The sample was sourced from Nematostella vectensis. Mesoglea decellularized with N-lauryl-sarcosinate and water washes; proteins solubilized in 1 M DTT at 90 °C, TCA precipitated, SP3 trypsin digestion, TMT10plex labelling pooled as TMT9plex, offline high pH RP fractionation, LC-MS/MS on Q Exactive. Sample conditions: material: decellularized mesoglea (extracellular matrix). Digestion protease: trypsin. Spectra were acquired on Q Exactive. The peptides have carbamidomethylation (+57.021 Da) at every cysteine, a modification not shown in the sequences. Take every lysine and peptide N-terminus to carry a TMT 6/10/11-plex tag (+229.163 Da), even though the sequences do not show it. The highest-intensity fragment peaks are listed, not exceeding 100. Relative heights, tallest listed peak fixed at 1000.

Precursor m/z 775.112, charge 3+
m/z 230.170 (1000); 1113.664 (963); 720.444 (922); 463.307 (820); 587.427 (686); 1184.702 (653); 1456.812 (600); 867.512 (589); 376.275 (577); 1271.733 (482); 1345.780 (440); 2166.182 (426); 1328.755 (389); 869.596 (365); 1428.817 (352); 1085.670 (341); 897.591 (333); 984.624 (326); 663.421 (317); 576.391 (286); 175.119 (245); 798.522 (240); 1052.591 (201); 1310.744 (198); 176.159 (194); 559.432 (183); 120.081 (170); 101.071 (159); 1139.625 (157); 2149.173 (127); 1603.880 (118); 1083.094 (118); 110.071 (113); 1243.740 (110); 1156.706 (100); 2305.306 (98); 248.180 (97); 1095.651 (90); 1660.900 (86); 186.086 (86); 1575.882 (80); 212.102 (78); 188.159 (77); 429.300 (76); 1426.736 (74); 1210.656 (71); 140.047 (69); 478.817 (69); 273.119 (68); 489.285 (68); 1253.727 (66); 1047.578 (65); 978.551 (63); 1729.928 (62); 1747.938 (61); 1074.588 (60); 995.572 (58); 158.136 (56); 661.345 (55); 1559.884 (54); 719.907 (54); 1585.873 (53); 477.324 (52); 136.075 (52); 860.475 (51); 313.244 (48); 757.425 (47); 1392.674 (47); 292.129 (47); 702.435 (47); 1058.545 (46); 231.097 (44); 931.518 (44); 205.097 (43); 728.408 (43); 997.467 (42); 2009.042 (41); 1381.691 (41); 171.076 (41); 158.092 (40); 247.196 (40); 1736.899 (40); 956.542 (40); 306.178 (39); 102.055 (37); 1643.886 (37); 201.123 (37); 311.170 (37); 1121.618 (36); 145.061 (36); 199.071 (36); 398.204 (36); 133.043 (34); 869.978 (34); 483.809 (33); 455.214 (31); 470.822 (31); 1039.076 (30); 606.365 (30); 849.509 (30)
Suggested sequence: KPNVSEASGQFGSLSK (confidence 99%)
Formula: C94[13C]12H174N23[15N]3O31 | Calculated mass: 2322.3152 Da | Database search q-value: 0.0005 | Protein match: Factor VIII intron 22 protein (NEMVEDRAFT_v1g228977, A7RY05) | Species: Nematostella vectensis
Matched peaks: 376.275 y1, 463.307 y2, 576.391 y3, 663.421 y4, 720.444 y5, 867.512 y6, 995.572 y7, 1052.591 y8, 1139.625 y9, 1210.656 y10, 1426.736 y12, 1736.899 y15, 587.427 b1, 798.522 b3, 897.591 b4, 984.624 b5, 1113.664 b6, 1184.702 b7, 1271.733 b8, 1328.755 b9, 1456.812 b10, 1603.880 b11, 1660.900 b12, 1747.938 b13, 702.435 y5-H2O, 849.509 y6-H2O, 978.551 y7-NH3, 489.285 y7-H2O 2+, 1121.618 y9-H2O, 661.345 y11-H2O 2+, 483.809 b5-H2O 2+, 1095.651 b6-H2O, 1253.727 b8-H2O, 1310.744 b9-H2O, 719.907 b10-H2O 2+, 1585.873 b11-H2O, 1643.886 b12-NH3, 1729.928 b13-H2O, 559.432 a1, 869.596 a4, 1085.670 a6, 1156.706 a7, 1243.740 a8, 1428.817 a10, 1575.882 a11, 145.061 int SG, 158.092 int GQ-CO, 186.086 int GQ, 201.123 int SL, 205.097 int FG, 212.102 int PN, 273.119 int SGQ, 292.129 int FGS, 311.170 int PNV, 398.204 int PNVS, 101.071 Imm-Q, 102.055 Imm-E, 120.081 Imm-F, 230.170 cleaved tag